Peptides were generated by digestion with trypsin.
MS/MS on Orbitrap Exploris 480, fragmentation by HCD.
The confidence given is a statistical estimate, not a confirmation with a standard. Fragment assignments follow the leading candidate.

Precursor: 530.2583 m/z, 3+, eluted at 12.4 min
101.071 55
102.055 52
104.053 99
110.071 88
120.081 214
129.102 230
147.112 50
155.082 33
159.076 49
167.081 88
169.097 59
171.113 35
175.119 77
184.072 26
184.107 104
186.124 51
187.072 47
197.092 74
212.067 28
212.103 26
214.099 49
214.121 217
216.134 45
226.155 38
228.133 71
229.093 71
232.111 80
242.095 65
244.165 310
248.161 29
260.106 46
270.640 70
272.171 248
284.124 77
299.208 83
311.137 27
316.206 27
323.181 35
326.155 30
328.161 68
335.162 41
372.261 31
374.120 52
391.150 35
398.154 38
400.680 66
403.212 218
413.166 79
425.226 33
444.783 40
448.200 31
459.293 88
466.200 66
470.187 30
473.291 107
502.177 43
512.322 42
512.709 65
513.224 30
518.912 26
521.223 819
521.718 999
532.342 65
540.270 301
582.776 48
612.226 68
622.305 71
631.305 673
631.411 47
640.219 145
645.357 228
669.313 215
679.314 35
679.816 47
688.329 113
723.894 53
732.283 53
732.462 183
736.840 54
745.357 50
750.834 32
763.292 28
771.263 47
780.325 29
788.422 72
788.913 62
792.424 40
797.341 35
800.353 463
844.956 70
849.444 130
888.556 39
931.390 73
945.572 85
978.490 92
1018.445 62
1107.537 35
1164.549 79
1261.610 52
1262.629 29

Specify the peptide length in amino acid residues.
The peptide is 15 residues long.

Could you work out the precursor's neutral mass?
Result 1587.753 Da; calc: (m/z − 1.00728) × 3.

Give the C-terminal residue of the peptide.
K, that is, lysine.

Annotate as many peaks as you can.
102.055 imm. E | 120.081 imm. F | 129.102 y(1)-H2O | 147.112 y(1) | 186.124 a(2) | 197.092 b(2)-NH3 | 214.121 b(2) | 226.155 y(2)-H2O | 244.165 y(2) | 284.124 internal PGE | 311.137 b(3)-NH3 | 323.181 y(6)++ | 328.161 b(3) | 372.261 y(3) | 413.166 internal PGEE | 425.226 y(8)++ | 459.293 y(4) | 470.187 internal PGEEG | 512.322 y(5)-H2O | 582.776 y(11)++ | 622.305 y(12)-H2O++ | 631.305 y(12)++ | 645.357 y(6) | 679.314 y(13)-H2O++ | 679.816 y(13)-NH3++ | 688.329 y(13)++ | 736.840 y(14)-NH3++ | 745.357 y(14)++ | 780.325 b(8)-NH3 | 792.424 y(7) | 797.341 b(8) | 849.444 y(8) | 978.490 y(9) | 1107.537 y(10) | 1164.549 y(11) | 1261.610 y(12)

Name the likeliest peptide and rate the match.
VNNPGEEGFDASKPK
Confidence in the match: 0.99
Likely co-fragmented peptide: QMMEHMPR, 2+, precursor 530.23. Ions: 175.119 y(1) | 260.106 b(2) | 272.171 y(2) | 403.212 y(3) | 540.270 y(4) | 669.313 y(5) | 800.353 y(6) | 931.390 y(7)